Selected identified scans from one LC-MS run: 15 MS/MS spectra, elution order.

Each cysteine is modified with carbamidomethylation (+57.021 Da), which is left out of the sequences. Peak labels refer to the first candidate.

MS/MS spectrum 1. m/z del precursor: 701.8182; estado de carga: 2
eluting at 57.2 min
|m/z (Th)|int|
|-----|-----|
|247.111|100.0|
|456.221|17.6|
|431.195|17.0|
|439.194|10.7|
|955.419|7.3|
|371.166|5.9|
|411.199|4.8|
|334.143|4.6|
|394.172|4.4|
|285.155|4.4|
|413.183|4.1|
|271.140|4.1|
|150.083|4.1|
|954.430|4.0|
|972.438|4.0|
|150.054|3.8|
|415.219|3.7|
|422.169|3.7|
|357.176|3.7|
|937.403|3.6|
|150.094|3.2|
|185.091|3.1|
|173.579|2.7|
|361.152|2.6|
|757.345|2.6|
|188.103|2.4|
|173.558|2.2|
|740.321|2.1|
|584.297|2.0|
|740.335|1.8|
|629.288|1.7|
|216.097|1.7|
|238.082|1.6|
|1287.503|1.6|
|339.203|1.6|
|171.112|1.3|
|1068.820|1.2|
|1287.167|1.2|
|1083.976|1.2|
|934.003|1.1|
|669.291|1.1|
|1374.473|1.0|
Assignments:
- 247.111: y2
- 334.143: y3
- 431.195: y4
- 216.097: b2
- 972.438: b10
- 413.183: y4-H2O
- 954.430: b10-H2O
- 955.419: b10-NH3
- 188.103: a2
- 285.155: a3
- 185.091: int PS
- 629.288: int PTSNTQ
Peptide: NTPTSNTQGAPSPM
Match probability: 0.85
Intensity explained: 60%; Cleavage: one end was not made by the enzyme; Residues whose order the peaks leave open: N1-T2, P3-A10, P13-M14

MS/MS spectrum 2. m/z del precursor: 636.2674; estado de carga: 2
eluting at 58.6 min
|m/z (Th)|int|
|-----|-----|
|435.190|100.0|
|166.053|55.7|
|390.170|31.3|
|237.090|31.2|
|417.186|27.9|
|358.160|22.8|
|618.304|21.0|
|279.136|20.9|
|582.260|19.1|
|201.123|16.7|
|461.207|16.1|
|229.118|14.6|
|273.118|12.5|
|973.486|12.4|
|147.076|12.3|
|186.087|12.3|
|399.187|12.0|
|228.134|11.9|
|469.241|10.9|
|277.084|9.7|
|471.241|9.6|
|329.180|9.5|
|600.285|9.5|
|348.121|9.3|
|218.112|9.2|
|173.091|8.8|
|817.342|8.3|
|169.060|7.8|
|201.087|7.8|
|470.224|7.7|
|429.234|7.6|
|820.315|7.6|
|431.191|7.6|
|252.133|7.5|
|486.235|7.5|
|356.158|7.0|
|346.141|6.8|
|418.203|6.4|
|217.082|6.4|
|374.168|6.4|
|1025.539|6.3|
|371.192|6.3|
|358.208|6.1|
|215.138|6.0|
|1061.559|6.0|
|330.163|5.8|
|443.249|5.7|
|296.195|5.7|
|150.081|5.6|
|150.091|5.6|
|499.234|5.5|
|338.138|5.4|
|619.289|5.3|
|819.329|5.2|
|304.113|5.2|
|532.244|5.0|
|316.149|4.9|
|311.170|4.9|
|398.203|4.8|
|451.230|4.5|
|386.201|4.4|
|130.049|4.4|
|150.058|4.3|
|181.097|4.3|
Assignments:
- 166.053: y1
- 237.090: y2
- 338.138: y3
- 435.190: y4
- 582.260: y5
- 186.087: b2
- 273.118: b3
- 173.091: y2-CH4SO
- 371.192: y4-CH4SO
- 169.060: b2-NH3
- 819.329: b8-H2O
- 820.315: b8-NH3
Peptide: GQSSNDTFPTAM(ox)
Match probability: 0.99
Intensity explained: 36%; Cleavage: one end was not made by the enzyme; Residues whose order the peaks leave open: G1-Q2, S4-T7

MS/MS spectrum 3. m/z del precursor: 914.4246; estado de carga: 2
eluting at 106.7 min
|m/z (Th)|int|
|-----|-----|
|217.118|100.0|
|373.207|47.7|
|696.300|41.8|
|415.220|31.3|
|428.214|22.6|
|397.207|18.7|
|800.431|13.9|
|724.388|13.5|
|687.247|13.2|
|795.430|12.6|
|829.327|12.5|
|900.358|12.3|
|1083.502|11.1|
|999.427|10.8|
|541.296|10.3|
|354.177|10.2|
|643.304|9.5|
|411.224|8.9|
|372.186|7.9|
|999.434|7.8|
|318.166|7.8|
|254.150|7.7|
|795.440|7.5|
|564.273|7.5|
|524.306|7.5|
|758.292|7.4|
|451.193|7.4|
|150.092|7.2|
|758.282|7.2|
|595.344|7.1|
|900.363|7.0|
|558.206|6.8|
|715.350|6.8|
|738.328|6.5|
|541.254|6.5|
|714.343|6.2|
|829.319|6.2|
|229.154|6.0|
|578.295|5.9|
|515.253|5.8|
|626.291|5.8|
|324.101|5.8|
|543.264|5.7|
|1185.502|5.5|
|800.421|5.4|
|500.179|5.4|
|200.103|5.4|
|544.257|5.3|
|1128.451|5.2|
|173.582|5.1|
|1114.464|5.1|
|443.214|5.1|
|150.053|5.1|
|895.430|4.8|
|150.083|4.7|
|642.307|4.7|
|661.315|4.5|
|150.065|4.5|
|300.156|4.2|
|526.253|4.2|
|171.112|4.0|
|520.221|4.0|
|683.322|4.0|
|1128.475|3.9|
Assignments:
- 217.118: y2
- 318.166: y3
- 415.220: y4
- 544.257: y5
- 1114.464: b10
- 1185.502: b11
- 300.156: y3-H2O
- 397.207: y4-H2O
- 526.253: y5-H2O
- 696.300: b6-H2O
- 558.206: int PSDEE
- 687.247: int PSDEEE
Peptide: VWPSDEEEAAAVEPTPT
Match probability: 0.90
Intensity explained: 36%; Cleavage: one end was not made by the enzyme; Residues whose order the peaks leave open: V1-A10, P16-T17

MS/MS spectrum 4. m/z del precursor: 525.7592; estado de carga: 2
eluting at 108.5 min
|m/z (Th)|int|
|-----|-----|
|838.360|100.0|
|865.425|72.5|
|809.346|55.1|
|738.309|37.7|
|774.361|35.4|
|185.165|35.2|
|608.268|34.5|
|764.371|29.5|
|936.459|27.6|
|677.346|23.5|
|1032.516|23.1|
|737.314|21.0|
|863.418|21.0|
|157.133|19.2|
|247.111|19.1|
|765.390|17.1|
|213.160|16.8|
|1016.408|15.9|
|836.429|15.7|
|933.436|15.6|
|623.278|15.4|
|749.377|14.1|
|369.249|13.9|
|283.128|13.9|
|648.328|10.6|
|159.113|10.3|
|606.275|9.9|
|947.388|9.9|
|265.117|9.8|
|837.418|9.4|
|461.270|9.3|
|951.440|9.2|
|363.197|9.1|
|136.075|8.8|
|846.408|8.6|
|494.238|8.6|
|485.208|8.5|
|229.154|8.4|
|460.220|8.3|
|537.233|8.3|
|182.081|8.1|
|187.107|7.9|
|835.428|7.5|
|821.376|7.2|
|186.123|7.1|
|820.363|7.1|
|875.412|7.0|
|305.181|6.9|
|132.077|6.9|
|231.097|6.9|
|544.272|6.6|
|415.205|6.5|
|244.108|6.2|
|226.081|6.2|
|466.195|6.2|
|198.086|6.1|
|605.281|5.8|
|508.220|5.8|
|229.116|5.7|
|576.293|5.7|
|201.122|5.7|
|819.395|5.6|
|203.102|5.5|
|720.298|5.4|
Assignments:
- 466.195: y4
- 537.233: y5
- 608.268: y6
- 737.314: y7
- 838.360: y8
- 951.440: y9
- 213.160: b2
- 186.123: y2-H2O
- 187.107: y2-NH3
- 544.272: y6-CH4SO
- 720.298: y7-NH3
- 774.361: y8-CH4SO
- 820.363: y8-H2O
- 933.436: y9-H2O
- 185.165: a2
Peptide: VLTEAAM(ox)N(deam)GK
Match probability: 0.98
Intensity explained: 32%; Residues whose order the peaks leave open: M7-K10

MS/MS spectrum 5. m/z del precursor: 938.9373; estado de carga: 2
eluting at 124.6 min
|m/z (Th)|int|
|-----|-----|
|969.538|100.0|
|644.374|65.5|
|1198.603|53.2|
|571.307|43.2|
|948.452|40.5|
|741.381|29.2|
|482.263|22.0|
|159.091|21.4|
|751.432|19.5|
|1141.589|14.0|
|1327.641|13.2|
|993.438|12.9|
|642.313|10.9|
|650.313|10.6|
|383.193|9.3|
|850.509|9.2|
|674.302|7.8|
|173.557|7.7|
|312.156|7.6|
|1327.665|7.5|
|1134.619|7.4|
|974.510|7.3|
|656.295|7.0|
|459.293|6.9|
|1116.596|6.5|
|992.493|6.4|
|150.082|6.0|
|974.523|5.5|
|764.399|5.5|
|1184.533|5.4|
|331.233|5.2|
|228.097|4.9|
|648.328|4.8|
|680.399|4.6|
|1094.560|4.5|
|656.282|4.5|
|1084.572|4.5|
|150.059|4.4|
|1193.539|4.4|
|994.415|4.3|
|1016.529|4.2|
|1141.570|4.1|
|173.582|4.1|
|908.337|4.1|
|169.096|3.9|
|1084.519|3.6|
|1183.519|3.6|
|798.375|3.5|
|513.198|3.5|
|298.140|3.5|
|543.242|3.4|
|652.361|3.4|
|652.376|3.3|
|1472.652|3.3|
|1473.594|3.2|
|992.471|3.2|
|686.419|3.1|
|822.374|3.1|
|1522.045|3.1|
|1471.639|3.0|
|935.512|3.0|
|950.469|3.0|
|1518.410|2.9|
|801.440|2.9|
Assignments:
- 331.233: y3
- 459.293: y4
- 686.419: y6
- 801.440: y7
- 969.538: y9
- 1084.572: y10
- 1141.589: y11
- 571.307: y11(2+)
- 1198.603: y12
- 1327.641: y13
- 228.097: b3-H2O
Peptide: SSASSEEGGDPADQVQALK isolated at M+1
Match probability: 0.99
Intensity explained: 36%; Residues whose order the peaks leave open: S1-E6, P11-A12, Q14-V15, A17-K19

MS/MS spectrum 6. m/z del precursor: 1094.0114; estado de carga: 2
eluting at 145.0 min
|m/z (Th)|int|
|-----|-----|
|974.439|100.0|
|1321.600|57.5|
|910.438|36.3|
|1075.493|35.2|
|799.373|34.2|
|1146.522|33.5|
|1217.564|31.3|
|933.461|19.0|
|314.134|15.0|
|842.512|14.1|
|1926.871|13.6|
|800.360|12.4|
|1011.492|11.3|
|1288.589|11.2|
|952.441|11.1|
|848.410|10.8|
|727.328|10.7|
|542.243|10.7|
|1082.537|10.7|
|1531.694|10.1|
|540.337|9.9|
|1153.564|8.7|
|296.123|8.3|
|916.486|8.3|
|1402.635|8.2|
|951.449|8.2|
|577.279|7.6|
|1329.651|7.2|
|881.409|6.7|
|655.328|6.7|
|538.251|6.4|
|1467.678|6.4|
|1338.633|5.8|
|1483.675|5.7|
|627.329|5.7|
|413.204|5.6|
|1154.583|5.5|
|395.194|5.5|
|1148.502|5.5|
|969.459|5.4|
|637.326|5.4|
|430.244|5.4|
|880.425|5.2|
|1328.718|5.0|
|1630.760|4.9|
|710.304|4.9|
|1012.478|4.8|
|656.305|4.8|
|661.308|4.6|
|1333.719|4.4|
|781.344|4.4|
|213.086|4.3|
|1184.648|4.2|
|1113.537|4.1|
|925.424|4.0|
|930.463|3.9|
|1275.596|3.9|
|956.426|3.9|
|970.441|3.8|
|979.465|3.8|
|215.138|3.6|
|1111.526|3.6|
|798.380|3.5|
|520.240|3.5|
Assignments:
- 430.244: y3
- 577.279: y4
- 974.439: y8
- 1075.493: y9
- 1146.522: y10
- 1217.564: y11
- 1288.589: y12
- 1402.635: y13
- 1531.694: y14
- 1630.760: y15
- 655.328: b6
- 969.459: b9
- 1111.526: b11
- 910.438: y8-CH4SO
- 956.426: y8-H2O
- 1011.492: y9-CH4SO
- 1153.564: y11-CH4SO
- 1467.678: y14-CH4SO
- 1926.871: y18-NH3
- 538.251: b5-H2O
- 637.326: b6-H2O
- 951.449: b9-H2O
- 215.138: a2
- 213.086: int PD
- 296.123: int PDT-H2O
- 314.134: int PDT
- 413.204: int PDTV
- 542.243: int PDTVE
Peptide: ELPDTVENAAATPGQDM(ox)PWK isolated at M+1
Match probability: 0.99
Intensity explained: 56%; Residues whose order the peaks leave open: E1-T5, P13-D16, P18-K20

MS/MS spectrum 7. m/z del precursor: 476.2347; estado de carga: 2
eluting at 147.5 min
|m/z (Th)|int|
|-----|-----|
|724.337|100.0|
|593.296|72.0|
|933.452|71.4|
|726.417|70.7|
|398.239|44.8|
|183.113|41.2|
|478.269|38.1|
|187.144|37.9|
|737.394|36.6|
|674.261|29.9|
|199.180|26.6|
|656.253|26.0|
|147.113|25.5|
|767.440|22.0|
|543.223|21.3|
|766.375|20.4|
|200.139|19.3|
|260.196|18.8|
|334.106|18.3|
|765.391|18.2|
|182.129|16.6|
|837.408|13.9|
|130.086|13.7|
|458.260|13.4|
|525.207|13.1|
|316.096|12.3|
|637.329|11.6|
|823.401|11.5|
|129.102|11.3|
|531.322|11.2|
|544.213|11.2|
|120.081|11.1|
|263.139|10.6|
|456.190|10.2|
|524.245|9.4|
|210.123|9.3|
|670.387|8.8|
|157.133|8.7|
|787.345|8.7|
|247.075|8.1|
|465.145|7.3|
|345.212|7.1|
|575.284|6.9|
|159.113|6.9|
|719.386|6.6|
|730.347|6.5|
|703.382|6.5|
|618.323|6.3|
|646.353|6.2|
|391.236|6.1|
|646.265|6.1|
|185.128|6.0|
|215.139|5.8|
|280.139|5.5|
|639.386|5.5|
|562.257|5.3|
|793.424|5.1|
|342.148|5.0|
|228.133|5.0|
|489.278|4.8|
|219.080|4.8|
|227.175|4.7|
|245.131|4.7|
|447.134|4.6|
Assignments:
- 147.113: y1
- 260.196: y2
- 391.236: y3
- 478.269: y4
- 593.296: y5
- 724.337: y6
- 823.401: y7
- 228.133: b2
- 129.102: y1-H2O
- 130.086: y1-NH3
- 575.284: y5-H2O
- 210.123: b2-H2O
- 342.148: b3-NH3
- 456.190: b4-H2O
- 543.223: b5-H2O
- 674.261: b6-H2O
- 787.345: b7-H2O
- 200.139: a2
- 316.096: int MDS-H2O
- 334.106: int MDS
- 465.145: int MDSM
Peptide: QVMDSMIK
Match probability: 0.99
Intensity explained: 40%; Cleavage: one end was not made by the enzyme; Residues whose order the peaks leave open: none

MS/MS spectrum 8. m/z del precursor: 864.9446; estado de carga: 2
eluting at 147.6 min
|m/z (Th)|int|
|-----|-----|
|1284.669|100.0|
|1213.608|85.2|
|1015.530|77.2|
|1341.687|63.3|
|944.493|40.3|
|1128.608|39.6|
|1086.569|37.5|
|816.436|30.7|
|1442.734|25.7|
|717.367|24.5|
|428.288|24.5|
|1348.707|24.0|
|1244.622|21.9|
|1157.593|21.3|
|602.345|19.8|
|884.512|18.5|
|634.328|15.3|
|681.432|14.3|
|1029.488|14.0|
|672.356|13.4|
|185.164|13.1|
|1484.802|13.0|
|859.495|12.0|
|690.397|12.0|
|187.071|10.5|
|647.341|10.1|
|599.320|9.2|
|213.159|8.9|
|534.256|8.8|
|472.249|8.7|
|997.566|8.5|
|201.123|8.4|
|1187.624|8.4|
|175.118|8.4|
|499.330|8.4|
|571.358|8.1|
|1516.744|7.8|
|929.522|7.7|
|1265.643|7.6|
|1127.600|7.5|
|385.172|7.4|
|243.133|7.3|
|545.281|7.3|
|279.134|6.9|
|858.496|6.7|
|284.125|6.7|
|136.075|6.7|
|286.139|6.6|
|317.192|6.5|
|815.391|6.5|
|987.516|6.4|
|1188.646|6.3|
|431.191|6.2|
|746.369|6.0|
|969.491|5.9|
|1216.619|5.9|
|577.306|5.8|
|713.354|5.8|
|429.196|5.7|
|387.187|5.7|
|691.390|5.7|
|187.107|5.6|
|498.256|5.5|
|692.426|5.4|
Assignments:
- 175.118: y1
- 317.192: y3
- 602.345: y5
- 717.367: y6
- 816.436: y7
- 944.493: y8
- 1015.530: y9
- 1086.569: y10
- 1187.624: y11
- 1284.669: y12
- 1341.687: y13
- 1442.734: y14
- 187.071: b2
- 286.139: b3
- 387.187: b4
- 634.328: y12-NH3(2+)
- 201.123: int VT
Peptide: GEVTGPTAAQVDWVAAR isolated at M+1
Match probability: 0.99
Intensity explained: 47%; Residues whose order the peaks leave open: G1-E2, W13-V14

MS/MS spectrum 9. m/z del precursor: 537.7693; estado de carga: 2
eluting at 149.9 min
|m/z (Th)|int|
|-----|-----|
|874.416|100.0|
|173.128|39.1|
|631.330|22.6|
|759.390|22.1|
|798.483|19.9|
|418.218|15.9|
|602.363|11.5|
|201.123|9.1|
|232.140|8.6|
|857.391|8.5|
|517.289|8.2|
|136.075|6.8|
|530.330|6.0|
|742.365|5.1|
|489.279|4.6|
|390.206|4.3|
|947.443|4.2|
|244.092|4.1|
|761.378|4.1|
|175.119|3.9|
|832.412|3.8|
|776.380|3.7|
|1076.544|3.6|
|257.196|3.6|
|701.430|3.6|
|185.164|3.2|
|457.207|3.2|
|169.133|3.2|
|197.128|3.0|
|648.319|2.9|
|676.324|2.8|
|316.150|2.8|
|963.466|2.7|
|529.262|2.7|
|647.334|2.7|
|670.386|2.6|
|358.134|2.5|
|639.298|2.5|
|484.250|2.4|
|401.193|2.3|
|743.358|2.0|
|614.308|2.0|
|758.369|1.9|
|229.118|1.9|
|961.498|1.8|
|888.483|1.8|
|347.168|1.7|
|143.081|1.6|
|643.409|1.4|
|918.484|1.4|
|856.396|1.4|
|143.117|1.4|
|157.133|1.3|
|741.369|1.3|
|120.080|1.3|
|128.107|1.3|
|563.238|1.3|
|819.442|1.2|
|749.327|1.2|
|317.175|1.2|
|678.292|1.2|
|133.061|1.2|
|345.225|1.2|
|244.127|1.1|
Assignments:
- 175.119: y1
- 232.140: y2
- 418.218: y3
- 517.289: y4
- 631.330: y5
- 759.390: y6
- 874.416: y7
- 201.123: b2
- 316.150: b3
- 401.193: y3-NH3
- 614.308: y5-NH3
- 742.365: y6-NH3
- 857.391: y7-NH3
- 173.128: a2
- 229.118: int ID
- 244.092: int DQ
- 358.134: int DQN
- 457.207: int DQNV
Peptide: SIDQNVWGR
Match probability: 0.99
Intensity explained: 65%; Cleavage: one end was not made by the enzyme; Residues whose order the peaks leave open: S1-I2

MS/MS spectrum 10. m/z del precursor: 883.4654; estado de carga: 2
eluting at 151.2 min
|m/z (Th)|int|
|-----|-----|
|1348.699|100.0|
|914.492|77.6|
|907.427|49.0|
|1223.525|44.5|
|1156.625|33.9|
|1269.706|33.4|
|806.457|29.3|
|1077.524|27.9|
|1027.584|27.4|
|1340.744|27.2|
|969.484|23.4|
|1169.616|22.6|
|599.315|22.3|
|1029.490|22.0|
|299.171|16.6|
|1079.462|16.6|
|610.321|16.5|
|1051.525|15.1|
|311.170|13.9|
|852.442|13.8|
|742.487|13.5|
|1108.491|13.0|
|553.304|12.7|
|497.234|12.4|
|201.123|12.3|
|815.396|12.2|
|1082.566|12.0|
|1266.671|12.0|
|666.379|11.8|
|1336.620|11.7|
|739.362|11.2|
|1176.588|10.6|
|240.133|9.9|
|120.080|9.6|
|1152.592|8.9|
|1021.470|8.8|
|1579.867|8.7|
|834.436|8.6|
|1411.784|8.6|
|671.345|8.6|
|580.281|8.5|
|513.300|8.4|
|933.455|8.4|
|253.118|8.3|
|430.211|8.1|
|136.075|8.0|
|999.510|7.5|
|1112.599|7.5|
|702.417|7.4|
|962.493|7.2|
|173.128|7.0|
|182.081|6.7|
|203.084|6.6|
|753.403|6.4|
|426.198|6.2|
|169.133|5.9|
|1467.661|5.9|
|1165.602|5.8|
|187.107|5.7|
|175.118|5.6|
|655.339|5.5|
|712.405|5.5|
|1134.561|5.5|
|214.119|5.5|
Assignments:
- 702.417: y7
- 914.492: y9
- 1027.584: y10
- 1156.625: y11
- 1269.706: y12
- 1340.744: y13
- 1411.784: y14
- 1579.867: y16
- 426.198: b5
- 497.234: b6
- 610.321: b7
- 739.362: b8
- 852.442: b9
- 187.107: y2-NH3
- 834.436: b9-H2O
- 214.119: int AAA
- 240.133: int PAA
- 299.171: int GQI
- 311.170: int PAAA
Peptide: GEPAAAIELPDGQIVTGK
Match probability: 0.90
Intensity explained: 34%; Cleavage: one end was not made by the enzyme; Residues whose order the peaks leave open: G1-E2, P3-A4, P10-D11, G12-K18

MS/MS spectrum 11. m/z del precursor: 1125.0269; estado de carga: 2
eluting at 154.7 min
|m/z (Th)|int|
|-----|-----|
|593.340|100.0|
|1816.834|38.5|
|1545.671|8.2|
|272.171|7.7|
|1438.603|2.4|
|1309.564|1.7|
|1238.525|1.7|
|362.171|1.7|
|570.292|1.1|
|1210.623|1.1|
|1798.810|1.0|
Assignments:
- 272.171: y2
- 1238.525: y11
- 1309.564: y12
- 1438.603: y13
- 1816.834: y17
- 362.171: b3
- 1798.810: y17-H2O
Peptide: FDVAPPAIEAGSEFSQDTDPR
Match probability: 0.90
Intensity explained: 33%; Cleavage: one end was not made by the enzyme; Residues whose order the peaks leave open: F1-V3, P5-I8, G11-D19, P20-R21

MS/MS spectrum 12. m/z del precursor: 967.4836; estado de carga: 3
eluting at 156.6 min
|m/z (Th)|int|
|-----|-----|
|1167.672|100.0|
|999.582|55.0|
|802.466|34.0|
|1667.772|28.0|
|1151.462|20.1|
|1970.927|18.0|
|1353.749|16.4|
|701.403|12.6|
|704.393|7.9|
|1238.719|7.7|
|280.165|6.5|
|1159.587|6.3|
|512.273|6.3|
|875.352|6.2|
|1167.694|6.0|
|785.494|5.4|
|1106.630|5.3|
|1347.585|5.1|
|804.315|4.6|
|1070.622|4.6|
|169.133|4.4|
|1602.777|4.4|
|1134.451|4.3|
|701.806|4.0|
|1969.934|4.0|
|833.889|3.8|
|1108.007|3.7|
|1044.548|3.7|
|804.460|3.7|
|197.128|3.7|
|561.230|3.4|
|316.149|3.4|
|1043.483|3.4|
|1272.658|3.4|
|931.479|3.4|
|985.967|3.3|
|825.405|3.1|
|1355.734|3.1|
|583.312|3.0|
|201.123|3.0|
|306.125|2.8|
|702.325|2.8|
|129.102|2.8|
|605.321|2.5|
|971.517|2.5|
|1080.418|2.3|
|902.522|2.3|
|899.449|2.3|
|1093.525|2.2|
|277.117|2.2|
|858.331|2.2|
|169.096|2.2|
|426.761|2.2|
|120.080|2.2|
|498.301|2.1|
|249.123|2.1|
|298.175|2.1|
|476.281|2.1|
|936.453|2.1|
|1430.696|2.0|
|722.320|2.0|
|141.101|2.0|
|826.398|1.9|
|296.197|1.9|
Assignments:
- 476.281: y4
- 605.321: y5
- 704.393: y6
- 902.522: y8
- 999.582: y9
- 1070.622: y10
- 1167.672: y11
- 1238.719: y12
- 1353.749: y13
- 277.117: b2
- 722.320: b6
- 1080.418: b10
- 1151.462: b11
- 1347.585: b13
- 1134.451: b11-NH3
- 249.123: a2
- 141.101: int PA-CO
- 169.096: int PA
- 169.133: int PV-CO
- 197.128: int PV
- 201.123: int VT
- 280.165: int PVT-H2O
- 296.197: int PVV
- 298.175: int PVT
- 316.149: int TVD
- 512.273: int PVTVD
- 561.230: int PANYD
- 120.080: immonium F
Peptide: FEPANYDAGDAPVTVDAPAPVVVETVTR
Match probability: 0.99
Intensity explained: 58%; Cleavage: one end was not made by the enzyme; Residues whose order the peaks leave open: F1-E2, P3-Y6, D7-D10, P12-V13, T14-V15, T25-R28

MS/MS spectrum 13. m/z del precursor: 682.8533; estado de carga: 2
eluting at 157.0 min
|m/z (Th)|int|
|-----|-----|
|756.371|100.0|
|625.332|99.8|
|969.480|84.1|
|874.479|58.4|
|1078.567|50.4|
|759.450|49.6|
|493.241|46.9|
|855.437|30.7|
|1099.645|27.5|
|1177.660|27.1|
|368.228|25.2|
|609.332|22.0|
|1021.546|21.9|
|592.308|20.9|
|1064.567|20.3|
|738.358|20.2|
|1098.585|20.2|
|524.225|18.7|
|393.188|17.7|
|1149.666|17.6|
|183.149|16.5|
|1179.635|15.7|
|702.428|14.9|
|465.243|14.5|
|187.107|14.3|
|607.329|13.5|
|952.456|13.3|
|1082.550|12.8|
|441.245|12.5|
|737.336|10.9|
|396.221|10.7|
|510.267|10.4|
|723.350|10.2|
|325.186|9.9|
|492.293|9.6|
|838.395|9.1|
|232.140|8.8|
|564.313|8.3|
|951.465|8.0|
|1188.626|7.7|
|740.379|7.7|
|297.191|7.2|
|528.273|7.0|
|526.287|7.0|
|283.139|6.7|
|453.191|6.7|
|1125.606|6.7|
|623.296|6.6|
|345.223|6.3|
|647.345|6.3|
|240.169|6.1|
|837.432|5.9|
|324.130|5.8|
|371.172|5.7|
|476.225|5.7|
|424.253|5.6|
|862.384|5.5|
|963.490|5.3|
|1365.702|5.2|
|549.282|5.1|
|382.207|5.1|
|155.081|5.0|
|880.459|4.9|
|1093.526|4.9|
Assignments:
- 441.245: y4
- 528.273: y5
- 625.332: y6
- 756.371: y7
- 855.437: y8
- 969.480: y9
- 1082.550: y10
- 1179.635: y11
- 647.345: y13(2+)
- 283.139: b4
- 396.221: b5
- 510.267: b6
- 609.332: b7
- 740.379: b8
- 837.432: b9
- 607.329: y6-H2O
- 738.358: y7-H2O
- 951.465: y9-H2O
- 952.456: y9-NH3
- 1064.567: y10-H2O
- 493.241: b6-NH3
- 592.308: b7-NH3
- 723.350: b8-NH3
- 368.228: a5
- 155.081: int GP
- 325.186: int PIN
- 382.207: int GPIN
- 393.188: int PSHA
- 424.253: int PINV
- 453.191: int MPSH
Peptide: AGGPINVMPSHATL
Match probability: 0.99
Intensity explained: 57%; Cleavage: one end was not made by the enzyme; Residues whose order the peaks leave open: H11-L14

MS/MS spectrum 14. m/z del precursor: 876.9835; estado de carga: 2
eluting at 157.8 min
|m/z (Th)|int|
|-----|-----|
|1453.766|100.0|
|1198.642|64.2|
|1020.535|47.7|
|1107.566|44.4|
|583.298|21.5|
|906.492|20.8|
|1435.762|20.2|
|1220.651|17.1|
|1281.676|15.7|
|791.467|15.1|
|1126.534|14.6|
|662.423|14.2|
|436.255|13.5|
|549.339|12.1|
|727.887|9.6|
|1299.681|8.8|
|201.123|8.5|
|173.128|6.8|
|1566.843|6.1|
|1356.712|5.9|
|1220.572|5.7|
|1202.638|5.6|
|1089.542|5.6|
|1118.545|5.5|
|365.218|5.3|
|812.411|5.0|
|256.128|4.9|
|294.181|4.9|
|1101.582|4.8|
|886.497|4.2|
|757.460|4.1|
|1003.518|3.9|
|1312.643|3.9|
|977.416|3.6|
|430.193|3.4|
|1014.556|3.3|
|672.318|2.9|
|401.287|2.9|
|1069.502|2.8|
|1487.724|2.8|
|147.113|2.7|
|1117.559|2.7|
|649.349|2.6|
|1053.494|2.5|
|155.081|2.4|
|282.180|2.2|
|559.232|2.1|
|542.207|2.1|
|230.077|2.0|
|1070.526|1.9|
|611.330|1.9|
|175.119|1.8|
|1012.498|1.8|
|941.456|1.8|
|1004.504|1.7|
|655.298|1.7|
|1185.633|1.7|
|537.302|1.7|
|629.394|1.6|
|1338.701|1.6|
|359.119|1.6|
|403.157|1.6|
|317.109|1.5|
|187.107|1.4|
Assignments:
- 175.119: y1
- 401.287: y3
- 629.394: y5
- 757.460: y6
- 886.497: y7
- 1014.556: y8
- 1101.582: y9
- 1198.642: y10
- 1299.681: y11
- 1356.712: y12
- 1453.766: y13
- 1566.843: y14
- 187.107: b2
- 1281.676: y11-H2O
- 1338.701: y12-H2O
- 1435.762: y13-H2O
- 282.180: b3-H2O
- 436.255: b5-H2O
- 537.302: b6-H2O
- 155.081: int PG
- 173.128: int SI-CO
- 201.123: int SI
- 256.128: int PGT
Peptide: VSIPGTPSQEQLDLIR
Match probability: 0.99
Intensity explained: 48%; Cleavage: one end was not made by the enzyme; Residues whose order the peaks leave open: V1-S2, L12-D13

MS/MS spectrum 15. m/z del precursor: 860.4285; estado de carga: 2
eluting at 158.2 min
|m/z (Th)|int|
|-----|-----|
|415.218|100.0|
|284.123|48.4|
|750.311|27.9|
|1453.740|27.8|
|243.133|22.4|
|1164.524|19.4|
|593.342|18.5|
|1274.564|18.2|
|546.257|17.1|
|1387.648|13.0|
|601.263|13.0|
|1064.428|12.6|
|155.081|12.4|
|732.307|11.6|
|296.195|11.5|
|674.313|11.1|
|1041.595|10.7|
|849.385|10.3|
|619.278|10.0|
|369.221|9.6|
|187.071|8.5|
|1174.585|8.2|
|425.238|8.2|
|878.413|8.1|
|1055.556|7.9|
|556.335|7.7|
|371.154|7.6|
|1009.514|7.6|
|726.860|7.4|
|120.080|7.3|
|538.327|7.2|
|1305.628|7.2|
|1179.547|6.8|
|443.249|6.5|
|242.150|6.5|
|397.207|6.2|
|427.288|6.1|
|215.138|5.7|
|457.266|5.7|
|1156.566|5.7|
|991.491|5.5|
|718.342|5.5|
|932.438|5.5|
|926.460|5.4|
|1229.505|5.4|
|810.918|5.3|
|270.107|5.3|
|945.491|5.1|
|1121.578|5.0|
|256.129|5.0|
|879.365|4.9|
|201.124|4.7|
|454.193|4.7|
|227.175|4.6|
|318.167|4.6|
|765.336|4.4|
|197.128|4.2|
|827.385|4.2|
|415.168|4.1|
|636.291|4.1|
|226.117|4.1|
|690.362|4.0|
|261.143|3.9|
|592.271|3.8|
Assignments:
- 261.143: y2
- 318.167: y3
- 415.218: y4
- 546.257: y5
- 1164.524: y11
- 201.124: b2
- 427.288: b4
- 556.335: b5
- 1174.585: b11
- 1305.628: b12
- 243.133: y2-H2O
- 397.207: y4-H2O
- 296.195: b3-H2O
- 538.327: b5-H2O
- 1009.514: b10-H2O
- 1156.566: b11-H2O
- 270.107: int PGD
- 284.123: int EPG
- 371.154: int PGDT
- 457.266: int TILE
- 120.080: immonium F
Peptide: VTILEPGDTTFMPGEL
Match probability: 0.90
Intensity explained: 46%; Cleavage: one end was not made by the enzyme; Residues whose order the peaks leave open: V1-T2, P6-F11, E15-L16

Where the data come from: Sample species: Schaalia odontolytica. The study asks how association with the ultrasmall epibiont Saccharibacteria (TM7) changes its host bacterium Schaalia odontolytica XH001 and its ability to induce periodontal inflammation. Cell wall proteomes of XH001 cultures with and without the TM7 epibiont (5 biological replicates each) were compared by nanoLC-MS/MS. Cells grown 24 h in BHI; SDS boiling, freeze-thaw and washes to purify cell walls; mutanolysin release of cell wall proteins; FASP trypsin digestion; C18 cleanup; nanoLC-MS/MS on Orbitrap Fusion. Sample details: material: cell wall; medium: brain heart infusion (BHI) broth; time: 24 h growth; extract: mutanolysin-released cell wall proteins. Digestion of the proteins employed trypsin. Data were collected on Orbitrap Fusion.